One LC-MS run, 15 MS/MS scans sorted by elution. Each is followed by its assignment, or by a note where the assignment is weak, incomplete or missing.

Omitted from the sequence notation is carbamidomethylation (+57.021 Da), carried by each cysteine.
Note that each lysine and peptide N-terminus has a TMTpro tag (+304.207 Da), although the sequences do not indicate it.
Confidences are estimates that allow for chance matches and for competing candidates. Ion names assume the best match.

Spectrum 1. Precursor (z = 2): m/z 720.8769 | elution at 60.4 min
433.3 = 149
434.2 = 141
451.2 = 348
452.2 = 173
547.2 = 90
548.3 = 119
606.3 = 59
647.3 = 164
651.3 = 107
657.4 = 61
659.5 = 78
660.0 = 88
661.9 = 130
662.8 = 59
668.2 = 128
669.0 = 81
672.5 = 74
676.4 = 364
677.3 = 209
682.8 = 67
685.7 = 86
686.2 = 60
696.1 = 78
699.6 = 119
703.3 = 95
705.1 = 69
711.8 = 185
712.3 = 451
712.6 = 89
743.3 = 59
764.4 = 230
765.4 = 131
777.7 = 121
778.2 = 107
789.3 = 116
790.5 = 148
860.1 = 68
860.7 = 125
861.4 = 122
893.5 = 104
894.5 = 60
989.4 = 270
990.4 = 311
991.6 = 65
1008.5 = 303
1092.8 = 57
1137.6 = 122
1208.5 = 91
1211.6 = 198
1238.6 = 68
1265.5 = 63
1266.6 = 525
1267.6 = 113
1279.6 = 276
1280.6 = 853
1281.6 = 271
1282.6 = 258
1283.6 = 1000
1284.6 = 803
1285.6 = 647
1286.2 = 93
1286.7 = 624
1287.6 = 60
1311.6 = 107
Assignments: b1 (433.3), y3 (451.2), b2 (547.2), y5 (651.3), b3-17 (659.5), b3 (676.4), b3 13C (677.3), precursor-17^2 (712.3), y6 (764.4), y6 13C (765.4), b4 (789.3), y7 (893.5), y7 13C (894.5), b6 or y8-18 (989.4), y8-17 (990.4), y8-17 13C (991.6), b8 (1265.5)
Proposed sequence: QNELAEFER isolated at M+1 (probable)
Mods: only the fixed ones; Theoretical neutral mass: 1438.7377 Da; Matched intensity: 25%

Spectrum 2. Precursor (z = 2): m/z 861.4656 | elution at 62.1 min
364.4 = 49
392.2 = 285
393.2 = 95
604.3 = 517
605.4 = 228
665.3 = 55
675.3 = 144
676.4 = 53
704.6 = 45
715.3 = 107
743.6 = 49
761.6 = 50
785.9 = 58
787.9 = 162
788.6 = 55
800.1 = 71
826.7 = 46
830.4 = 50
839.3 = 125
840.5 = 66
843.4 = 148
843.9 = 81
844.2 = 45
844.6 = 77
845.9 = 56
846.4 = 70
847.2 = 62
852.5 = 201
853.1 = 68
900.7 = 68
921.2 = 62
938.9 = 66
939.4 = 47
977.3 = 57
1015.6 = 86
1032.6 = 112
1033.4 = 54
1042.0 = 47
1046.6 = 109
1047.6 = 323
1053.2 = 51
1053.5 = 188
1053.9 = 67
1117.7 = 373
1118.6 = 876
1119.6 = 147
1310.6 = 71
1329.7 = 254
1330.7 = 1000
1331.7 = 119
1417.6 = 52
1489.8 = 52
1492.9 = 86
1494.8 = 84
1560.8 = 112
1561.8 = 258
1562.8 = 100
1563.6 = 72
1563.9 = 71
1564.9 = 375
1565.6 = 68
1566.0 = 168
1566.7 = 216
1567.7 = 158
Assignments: no assignments
Proposed sequence: unassigned

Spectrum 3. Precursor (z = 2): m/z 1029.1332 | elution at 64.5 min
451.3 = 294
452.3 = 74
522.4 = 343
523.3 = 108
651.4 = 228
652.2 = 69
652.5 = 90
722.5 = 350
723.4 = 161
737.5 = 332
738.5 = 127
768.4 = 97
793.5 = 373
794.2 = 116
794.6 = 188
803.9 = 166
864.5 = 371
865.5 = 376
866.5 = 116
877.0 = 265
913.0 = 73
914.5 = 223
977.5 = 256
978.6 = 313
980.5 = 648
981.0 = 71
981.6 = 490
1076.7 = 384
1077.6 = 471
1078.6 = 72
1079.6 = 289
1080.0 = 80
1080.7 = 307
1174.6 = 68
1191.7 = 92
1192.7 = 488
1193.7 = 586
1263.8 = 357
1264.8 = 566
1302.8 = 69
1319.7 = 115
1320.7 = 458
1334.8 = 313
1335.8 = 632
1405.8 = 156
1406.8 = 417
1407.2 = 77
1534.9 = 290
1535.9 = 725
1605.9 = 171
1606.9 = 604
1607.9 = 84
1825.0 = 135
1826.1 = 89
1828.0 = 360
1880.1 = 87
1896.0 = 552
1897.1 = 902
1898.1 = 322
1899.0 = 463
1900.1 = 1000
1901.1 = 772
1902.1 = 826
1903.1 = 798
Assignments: y1 (451.3), y1 13C (452.3), y2 (522.4), y2 13C (523.3), y3 (651.4), y3 13C (652.2), y4 (722.5), y4 13C (723.4), b1 (737.5), b1 13C (738.5), b9^2 (768.4), y5 (793.5), b10^2 (803.9), y6 (864.5), b2 (865.5), b2 13C (866.5), y7 (977.5), b3 (980.5), y8 (1076.7), b4 (1079.6), y9 (1191.7), b5 (1192.7), b6 (1263.8), y10-17 (1302.8), y10 (1319.7), b7 (1334.8), b8 (1405.8), b9 (1534.9), b10 (1605.9)
Proposed sequence: KQDVLAAAEAK isolated at M+1 (secure)
Mods: only the fixed ones; Theoretical neutral mass: 2055.2510 Da; Matched intensity: 35%

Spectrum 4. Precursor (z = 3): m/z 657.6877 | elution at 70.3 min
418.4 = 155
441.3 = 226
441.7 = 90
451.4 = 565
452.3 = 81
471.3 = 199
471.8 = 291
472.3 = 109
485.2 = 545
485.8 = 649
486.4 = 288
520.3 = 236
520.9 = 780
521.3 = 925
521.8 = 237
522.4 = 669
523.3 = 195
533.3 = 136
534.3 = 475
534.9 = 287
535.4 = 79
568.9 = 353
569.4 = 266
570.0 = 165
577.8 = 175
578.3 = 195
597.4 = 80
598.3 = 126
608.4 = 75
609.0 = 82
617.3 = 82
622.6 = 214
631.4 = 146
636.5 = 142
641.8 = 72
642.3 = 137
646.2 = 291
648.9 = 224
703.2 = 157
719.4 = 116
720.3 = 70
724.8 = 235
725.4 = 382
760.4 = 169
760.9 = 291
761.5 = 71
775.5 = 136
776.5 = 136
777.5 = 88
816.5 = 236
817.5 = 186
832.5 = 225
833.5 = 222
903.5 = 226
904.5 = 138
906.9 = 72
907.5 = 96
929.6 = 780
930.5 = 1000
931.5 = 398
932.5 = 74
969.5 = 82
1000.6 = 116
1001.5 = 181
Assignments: b1 (418.4), b5^2 (441.3), y1 (451.4), b6^2 (534.3), b7-18^2 (568.9), b7^2 (577.8), b9^2 (724.8), b10^2 (760.4), y4 (816.5), y5 (903.5), y5 13C (904.5)
Proposed sequence: LPHDNWSYMAK isolated at M+1 (secure)
Mods: only the fixed ones; Theoretical neutral mass: 1969.0377 Da; Matched intensity: 19%

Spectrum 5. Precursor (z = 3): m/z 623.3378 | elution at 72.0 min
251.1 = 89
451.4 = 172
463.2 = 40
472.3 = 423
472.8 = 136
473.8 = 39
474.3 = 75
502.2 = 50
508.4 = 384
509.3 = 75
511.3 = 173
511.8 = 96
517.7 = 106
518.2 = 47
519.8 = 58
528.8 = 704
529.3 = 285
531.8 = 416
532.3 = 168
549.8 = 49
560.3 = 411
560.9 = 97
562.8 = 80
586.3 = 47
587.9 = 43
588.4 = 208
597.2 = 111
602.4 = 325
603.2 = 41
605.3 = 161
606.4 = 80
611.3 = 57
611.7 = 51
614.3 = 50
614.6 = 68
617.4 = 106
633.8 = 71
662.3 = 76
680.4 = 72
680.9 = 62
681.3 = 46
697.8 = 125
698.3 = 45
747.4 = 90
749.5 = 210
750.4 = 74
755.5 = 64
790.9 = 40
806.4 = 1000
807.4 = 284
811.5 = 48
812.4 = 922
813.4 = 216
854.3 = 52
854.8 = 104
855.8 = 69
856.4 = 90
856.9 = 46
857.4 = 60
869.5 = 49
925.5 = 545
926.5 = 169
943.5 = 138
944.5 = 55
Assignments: y9^2 (472.3), y4 (474.3), y10^2 (528.8), b7^2 (531.8), b8^2 (560.3), y11^2 (586.3), y6 (602.4), y6 13C (603.2), precursor-18^3 (617.4), b9^2 (633.8), b10^2 (662.3), b11^2 (697.8), y7 (749.5), y7 13C (750.4), b13^2 (790.9), y8 (806.4), y8 13C (807.4), b5 (812.4), b5 13C (813.4), b6 (925.5), b6 13C (926.5), y9 (943.5), y9 13C (944.5)
Proposed sequence: ASYADLHGFGAVSLR (secure)
Mods: only the fixed ones; Theoretical neutral mass: 1866.9913 Da; Error: +0.2 ppm; Matched intensity: 63%; Peptide ends: one end was not made by the enzyme

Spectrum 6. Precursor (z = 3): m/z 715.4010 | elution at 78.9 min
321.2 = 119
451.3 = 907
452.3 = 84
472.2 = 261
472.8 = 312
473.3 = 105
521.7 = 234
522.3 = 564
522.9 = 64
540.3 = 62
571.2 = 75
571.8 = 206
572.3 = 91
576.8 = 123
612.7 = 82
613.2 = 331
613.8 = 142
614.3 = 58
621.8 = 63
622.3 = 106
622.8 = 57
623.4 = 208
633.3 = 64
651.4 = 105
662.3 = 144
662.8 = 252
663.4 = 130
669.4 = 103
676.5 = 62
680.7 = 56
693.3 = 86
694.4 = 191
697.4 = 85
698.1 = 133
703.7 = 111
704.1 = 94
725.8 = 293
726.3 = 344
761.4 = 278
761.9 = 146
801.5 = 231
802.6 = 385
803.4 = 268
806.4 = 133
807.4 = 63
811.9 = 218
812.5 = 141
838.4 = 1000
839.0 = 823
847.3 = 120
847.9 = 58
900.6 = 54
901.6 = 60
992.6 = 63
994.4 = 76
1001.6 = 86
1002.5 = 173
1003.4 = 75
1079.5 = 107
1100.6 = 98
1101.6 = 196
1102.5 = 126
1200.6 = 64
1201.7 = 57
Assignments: y1 (451.3), y1 13C (452.3), y2 (522.3), b9^2 (576.8), y3 (623.4), b10^2 (633.3), y10-18^2 (662.3), y4-18 (676.5), y4 (694.4), y11-18^2 (698.1), b12^2 (726.3), b13^2 (761.4), b14^2 (811.9), b15-18^2 (838.4), b15^2 (847.3), y7 (992.6)
Proposed sequence: AAIN[Deamidated]GAADYLNAATAK (favoured)

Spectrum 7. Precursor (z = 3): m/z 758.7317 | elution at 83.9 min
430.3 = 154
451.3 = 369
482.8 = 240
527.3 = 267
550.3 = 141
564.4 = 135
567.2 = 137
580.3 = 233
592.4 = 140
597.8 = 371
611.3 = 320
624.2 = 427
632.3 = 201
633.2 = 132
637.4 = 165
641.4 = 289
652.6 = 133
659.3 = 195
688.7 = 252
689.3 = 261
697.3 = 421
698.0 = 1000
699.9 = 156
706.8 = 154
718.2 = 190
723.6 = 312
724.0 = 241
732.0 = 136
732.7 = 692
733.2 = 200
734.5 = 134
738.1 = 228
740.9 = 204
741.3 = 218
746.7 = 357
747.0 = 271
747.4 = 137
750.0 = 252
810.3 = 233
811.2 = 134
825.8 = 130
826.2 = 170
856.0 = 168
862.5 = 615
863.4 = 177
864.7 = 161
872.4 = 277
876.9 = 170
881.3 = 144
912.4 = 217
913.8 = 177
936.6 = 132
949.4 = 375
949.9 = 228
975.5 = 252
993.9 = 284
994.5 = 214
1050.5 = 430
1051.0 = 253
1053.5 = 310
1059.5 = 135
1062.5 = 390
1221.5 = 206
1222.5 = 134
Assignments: b8^2 (527.3), y4 (564.4), y9^2 (611.3), y11^2 (697.3), y12^2 (732.7), b5 (810.3), b5 13C (811.2), b13^2 (856.0), b6 (881.3), b15^2 (993.9), b16^2 (1050.5), b8 (1053.5), y9 (1221.5), y9 13C (1222.5)
Proposed sequence: GADVYATAQEEN[Deamidated]RYLLR (favoured); alternatively GADVYATAQ[Deamidated]EENRYLLR (outside chance)

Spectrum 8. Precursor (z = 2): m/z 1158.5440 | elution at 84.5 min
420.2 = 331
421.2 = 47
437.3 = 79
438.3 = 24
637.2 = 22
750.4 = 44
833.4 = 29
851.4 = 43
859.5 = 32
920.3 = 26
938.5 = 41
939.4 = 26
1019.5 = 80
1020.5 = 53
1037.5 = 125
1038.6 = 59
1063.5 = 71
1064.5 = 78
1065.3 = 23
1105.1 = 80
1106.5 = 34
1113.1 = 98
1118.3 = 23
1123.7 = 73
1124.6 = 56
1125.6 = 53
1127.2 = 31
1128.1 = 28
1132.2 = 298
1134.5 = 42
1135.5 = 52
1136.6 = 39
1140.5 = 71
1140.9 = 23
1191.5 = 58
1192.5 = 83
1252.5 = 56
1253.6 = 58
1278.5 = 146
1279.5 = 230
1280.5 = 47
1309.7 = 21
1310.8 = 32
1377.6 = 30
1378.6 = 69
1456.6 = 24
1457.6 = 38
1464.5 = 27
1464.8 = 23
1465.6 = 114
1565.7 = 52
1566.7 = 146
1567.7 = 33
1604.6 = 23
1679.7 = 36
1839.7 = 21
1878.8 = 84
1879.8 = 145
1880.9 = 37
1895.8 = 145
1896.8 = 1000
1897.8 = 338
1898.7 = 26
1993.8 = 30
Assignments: b1 (420.2), b1 13C (421.2), y3 (437.3), y3 13C (438.3), b3 (637.2), b4 (750.4), b5-18 (833.4), b5 (851.4), y6 (859.5), b6-18 (920.3), b6 (938.5), b6 13C (939.4), b7-18 (1019.5), b7 (1037.5), b7 13C (1038.6), y8 (1063.5), b8-18 (1106.5), b8 (1124.6), y9 (1134.5), y10 (1191.5), b10 (1252.5), y11 (1278.5), b11 (1309.7), y12 (1377.6), b12 (1456.6), y13 (1464.5), y14 (1565.7), b15 (1878.8), y17 (1895.8)
Proposed sequence: N[Deamidated]GCITSVSGAGFFCDYVR isolated at M+1 (probable)
Mods: deamidation on N1; Theoretical neutral mass: 2314.0683 Da; Matched intensity: 34%

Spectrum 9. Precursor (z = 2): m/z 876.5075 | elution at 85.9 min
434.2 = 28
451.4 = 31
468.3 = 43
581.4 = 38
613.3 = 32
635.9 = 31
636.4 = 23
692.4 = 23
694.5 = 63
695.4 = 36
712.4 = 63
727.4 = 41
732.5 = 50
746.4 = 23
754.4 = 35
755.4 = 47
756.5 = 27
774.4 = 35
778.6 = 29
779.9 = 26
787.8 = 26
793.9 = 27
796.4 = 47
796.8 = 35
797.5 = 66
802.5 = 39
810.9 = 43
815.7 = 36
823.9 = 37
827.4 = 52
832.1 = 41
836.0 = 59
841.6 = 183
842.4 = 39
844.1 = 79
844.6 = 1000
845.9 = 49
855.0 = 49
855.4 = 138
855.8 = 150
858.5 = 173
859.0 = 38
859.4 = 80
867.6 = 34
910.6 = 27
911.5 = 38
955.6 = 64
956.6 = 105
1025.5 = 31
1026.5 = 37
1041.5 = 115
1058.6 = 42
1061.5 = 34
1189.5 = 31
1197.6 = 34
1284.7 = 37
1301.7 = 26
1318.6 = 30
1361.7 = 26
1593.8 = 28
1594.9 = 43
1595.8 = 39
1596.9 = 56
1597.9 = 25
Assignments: y1 (451.4), b1 (468.3), b2 (581.4), b3 (694.5), b3 13C (695.4), y4 (796.4), b4 (841.6), b4 13C (842.4), y5 (910.6), b5 (955.6)
Proposed sequence: YLLFNPM[Oxidation]TK isolated at M+1 (uncertain); alternatively YLLFN[Deamidated]PM[Oxidation]TK (outside chance)

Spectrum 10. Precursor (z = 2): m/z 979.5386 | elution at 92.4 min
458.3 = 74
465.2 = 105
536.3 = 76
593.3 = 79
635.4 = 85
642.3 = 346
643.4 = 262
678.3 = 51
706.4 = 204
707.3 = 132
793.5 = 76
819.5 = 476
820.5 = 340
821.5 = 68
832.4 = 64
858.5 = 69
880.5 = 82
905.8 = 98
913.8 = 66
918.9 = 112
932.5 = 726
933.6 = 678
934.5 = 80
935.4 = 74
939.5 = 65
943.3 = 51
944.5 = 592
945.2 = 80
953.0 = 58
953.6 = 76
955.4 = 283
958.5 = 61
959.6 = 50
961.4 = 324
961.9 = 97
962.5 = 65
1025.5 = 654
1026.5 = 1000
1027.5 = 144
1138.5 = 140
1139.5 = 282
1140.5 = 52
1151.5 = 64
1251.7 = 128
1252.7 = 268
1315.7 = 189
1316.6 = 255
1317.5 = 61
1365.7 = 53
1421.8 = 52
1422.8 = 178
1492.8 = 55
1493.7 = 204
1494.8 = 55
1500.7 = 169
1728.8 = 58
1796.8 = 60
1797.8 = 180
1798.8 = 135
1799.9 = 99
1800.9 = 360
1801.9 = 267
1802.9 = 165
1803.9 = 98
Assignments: y3 (458.3), b1 (465.2), b2 (536.3), b3 (593.3), y5 (642.3), a4 (678.3), b4 (706.4), b5 (819.5), b6 (932.5), y10 (1025.5), y11 (1138.5), y12 (1251.7), b11 (1315.7), y14 (1421.8), y15 (1492.8)
Proposed sequence: CAGLLLPGGGDLAPWR isolated at M+1 (secure)
Mods: only the fixed ones; Theoretical neutral mass: 1956.0576 Da; Matched intensity: 29%

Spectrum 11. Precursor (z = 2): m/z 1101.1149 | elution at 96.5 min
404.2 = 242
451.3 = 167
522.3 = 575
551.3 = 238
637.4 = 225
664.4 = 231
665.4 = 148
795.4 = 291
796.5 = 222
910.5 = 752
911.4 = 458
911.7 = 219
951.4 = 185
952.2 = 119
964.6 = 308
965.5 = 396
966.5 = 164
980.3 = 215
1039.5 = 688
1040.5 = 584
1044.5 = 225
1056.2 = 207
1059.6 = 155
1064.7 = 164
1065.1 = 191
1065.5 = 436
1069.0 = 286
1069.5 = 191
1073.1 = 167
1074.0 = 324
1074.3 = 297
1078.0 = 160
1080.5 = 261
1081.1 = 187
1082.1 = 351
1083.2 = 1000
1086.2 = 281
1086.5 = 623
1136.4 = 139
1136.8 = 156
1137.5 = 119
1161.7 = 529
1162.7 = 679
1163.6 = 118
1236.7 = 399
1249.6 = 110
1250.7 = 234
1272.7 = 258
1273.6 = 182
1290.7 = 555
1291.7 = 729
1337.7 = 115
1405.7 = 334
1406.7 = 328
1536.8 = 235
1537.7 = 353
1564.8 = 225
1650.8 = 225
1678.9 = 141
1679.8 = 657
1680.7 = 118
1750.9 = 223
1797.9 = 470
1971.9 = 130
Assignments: y1 (451.3), b4 (795.4), y6 (964.6), b6 (965.5), b6 13C (966.5), b7 (1064.7), y7 (1065.5), b9 (1236.7), y11 (1405.7), y11 13C (1406.7), y13-17 (1650.8)
Proposed sequence: LDFDAVVATPDLMGK isolated at M+1 (favoured)

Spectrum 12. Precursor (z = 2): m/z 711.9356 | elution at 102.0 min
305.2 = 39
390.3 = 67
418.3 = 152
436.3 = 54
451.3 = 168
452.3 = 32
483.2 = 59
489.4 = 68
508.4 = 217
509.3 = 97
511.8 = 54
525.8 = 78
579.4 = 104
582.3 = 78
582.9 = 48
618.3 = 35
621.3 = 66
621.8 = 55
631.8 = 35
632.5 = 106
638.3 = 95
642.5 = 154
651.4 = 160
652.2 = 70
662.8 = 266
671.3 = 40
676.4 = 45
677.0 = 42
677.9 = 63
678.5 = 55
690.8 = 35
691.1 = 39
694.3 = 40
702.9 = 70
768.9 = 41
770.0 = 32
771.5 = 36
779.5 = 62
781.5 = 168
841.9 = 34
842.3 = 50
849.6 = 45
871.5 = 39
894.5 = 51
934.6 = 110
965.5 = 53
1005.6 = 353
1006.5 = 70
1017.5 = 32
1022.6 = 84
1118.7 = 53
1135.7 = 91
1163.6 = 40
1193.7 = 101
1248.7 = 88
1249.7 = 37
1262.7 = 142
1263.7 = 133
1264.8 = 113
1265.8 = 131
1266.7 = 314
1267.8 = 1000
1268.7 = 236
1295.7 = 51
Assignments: a1 (390.3), b1 (418.3), b2 (489.4), y6 (642.5), precursor-18^2 (702.9), y7 (771.5), b4 (781.5), b5 (894.5), y8 (934.6), b6 (965.5), y9 (1005.6), y9 13C (1006.5), b7 (1022.6), b8 (1135.7), b9 (1248.7), b9 13C (1249.7)
Proposed sequence: IAYELAGLLR (secure)
Mods: only the fixed ones; Theoretical neutral mass: 1421.8567 Da; Error: -0.0 ppm; Matched intensity: 25%; Peptide ends: one end was not made by the enzyme

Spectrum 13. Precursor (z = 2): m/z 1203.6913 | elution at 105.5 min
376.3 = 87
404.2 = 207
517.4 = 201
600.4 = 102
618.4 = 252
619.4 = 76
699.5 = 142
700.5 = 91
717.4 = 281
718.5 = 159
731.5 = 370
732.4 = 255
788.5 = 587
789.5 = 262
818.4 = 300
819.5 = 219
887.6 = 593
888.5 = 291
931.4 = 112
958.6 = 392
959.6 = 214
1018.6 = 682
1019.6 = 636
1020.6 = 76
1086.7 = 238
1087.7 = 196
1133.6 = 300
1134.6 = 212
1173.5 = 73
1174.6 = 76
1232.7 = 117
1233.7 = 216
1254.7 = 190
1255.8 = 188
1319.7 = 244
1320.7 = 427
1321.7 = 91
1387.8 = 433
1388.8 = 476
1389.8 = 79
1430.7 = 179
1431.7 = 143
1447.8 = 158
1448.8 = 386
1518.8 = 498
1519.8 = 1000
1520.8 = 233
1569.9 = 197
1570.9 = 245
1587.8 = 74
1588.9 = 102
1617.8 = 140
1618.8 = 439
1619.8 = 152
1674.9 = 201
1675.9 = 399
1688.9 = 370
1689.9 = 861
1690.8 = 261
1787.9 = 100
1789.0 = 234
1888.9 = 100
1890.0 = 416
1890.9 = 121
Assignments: a1 (376.3), b1 (404.2), b2 (517.4), b3-18 (600.4), b3 (618.4), b3 13C (619.4), b4-18 (699.5), b4 (717.4), b4 13C (718.5), y6 (731.5), b5 (788.5), b5 13C (789.5), y7 (818.4), b6 (887.6), b6 13C (888.5), y8 (931.4), b7 (958.6), b7 13C (959.6), y9 (1018.6), b8 (1086.7), b8 13C (1087.7), y10 (1133.6), y10 13C (1134.6), y11 (1232.7), b10-18 (1254.7), b10-18 13C (1255.8), y12 (1319.7), b11 (1387.8), y13-17 (1430.7), y13-17 13C (1431.7), y13 (1447.8), y14 (1518.8), b13-18 (1569.9), b13-17 (1570.9), b13 (1587.8), y15 (1617.8), b14 (1674.9), y16 (1688.9), y17 (1787.9), y18 (1888.9)
Proposed sequence: VLTVAVAQSVDSLSPFLAQR isolated at M+1 (secure)
Mods: only the fixed ones; Theoretical neutral mass: 2404.3651 Da; Matched intensity: 57%

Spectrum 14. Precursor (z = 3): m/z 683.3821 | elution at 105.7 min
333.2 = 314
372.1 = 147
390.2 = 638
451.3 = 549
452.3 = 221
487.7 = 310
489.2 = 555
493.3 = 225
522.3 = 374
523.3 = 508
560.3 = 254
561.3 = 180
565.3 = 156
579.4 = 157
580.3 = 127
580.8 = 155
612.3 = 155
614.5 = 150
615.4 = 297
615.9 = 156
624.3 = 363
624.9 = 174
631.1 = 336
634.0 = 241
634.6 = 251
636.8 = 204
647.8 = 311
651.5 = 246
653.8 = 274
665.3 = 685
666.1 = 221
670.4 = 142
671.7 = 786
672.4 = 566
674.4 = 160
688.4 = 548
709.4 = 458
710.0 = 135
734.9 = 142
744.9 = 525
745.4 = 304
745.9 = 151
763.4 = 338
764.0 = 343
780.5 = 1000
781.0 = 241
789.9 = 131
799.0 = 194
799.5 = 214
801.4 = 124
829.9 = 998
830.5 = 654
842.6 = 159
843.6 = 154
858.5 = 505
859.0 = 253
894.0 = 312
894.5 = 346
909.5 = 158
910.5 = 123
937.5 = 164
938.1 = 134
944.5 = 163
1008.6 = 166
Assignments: y3 (333.2), y4 (390.2), y5 (489.2), y6 (560.3), b9-18^2 (615.4), b9^2 (624.3), y14^2 (651.5), y8-18 (670.4), y8 (688.4), b11^2 (709.4), b12^2 (744.9), b13^2 (780.5), y9 (801.4), b14^2 (829.9), b15^2 (858.5), b16^2 (894.0), b17^2 (937.5)
Proposed sequence: SIIENLADSLGAAVGASR (probable)
Mods: only the fixed ones; Theoretical neutral mass: 2047.1234 Da; Error: +0.5 ppm; Matched intensity: 38%; Peptide ends: one end was not made by the enzyme

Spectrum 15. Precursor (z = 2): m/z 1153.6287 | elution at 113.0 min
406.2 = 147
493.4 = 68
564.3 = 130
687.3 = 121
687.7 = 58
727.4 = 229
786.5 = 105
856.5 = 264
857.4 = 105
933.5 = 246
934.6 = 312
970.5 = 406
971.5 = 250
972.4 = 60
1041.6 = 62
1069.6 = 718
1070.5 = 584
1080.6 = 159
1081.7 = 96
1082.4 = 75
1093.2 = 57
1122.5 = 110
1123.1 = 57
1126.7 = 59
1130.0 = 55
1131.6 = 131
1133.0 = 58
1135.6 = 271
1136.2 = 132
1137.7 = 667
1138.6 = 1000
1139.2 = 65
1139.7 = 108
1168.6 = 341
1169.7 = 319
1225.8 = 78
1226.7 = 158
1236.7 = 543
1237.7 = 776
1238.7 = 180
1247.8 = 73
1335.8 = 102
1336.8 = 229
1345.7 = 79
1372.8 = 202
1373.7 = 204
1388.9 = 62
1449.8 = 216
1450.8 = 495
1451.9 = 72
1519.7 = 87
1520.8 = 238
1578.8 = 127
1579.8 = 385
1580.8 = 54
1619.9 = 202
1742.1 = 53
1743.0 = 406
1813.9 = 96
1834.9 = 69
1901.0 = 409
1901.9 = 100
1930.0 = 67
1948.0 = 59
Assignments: b1 (406.2), b2 (493.4), b3 (564.3), y6 (687.3), b4 (727.4), y7 (786.5), b5 (856.5), b5 13C (857.4), y8 (933.5), b6 (971.5), b6 13C (972.4), y9 (1080.6), y9 13C (1081.7), y10 (1137.7), b9 (1226.7), y11 (1236.7), y12 (1335.8), a10 (1345.7), b10 (1373.7), y13 (1450.8), y13 13C (1451.9), b11 (1520.8), y14 (1579.8), y14 13C (1580.8), b12 (1619.9), y15 (1743.0), y16 (1813.9), b14 (1834.9), y17 (1901.0), y17 13C (1901.9), b15-18 (1930.0), b15 (1948.0)
Proposed sequence: TSAYEN[Deamidated]VVGFFVNTLALR (probable)
Mods: deamidation on N6; Theoretical neutral mass: 2305.2279 Da; Error: +6.5 ppm; Matched intensity: 47%

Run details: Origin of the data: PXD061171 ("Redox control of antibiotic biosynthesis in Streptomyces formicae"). Material from Streptomyces formicae was analysed. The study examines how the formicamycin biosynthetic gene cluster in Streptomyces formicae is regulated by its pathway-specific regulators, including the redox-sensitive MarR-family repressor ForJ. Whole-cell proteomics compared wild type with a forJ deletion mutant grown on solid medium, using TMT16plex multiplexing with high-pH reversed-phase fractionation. The sample: material: whole-cell biomass; medium: SFM agar; time: 5 days growth. The protease here was trypsin. Fragmentation was carried out by CID, with Orbitrap Eclipse as the instrument. Fragment m/z values are accurate only to about 0.5.